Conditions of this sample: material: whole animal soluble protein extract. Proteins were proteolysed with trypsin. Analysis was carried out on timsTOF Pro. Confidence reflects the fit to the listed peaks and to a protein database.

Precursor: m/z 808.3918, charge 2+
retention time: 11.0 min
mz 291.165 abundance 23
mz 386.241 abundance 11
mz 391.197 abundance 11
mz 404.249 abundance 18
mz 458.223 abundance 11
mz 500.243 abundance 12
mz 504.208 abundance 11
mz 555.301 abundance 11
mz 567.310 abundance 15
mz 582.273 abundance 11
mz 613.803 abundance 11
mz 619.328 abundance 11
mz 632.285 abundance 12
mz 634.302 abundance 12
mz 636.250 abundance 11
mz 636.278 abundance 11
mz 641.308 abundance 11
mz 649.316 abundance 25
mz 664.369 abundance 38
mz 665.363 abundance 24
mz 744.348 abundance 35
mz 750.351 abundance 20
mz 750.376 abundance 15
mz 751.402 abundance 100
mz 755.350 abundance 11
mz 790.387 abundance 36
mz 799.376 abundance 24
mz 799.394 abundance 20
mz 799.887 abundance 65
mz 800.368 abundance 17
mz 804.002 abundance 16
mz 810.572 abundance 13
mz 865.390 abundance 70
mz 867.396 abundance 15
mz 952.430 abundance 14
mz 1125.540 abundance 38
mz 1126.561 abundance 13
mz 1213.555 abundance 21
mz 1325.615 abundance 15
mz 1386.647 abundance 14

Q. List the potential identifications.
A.
  KTSSSGTTDSPYLGSK (99%)

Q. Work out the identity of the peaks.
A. 291.165 [y(3)], 386.241 [y(4)-H2O], 404.249 [y(4)], 567.310 [y(5)], 632.285 [b(7)-NH3], 641.308 [y(13)-H2O^2], 649.316 [b(7)], 664.369 [y(6)], 744.348 [y(15)^2], 750.351 [b(8)], 751.402 [y(7)], 799.394 [prec-H2O^2], 799.887 [prec-NH3^2], 865.390 [b(9)], 952.430 [b(10)], 1125.540 [y(11)], 1325.615 [b(13)], 1386.647 [y(14)]

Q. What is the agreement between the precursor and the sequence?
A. The m/z calculates to 808.3941, so the error is -2.9 ppm.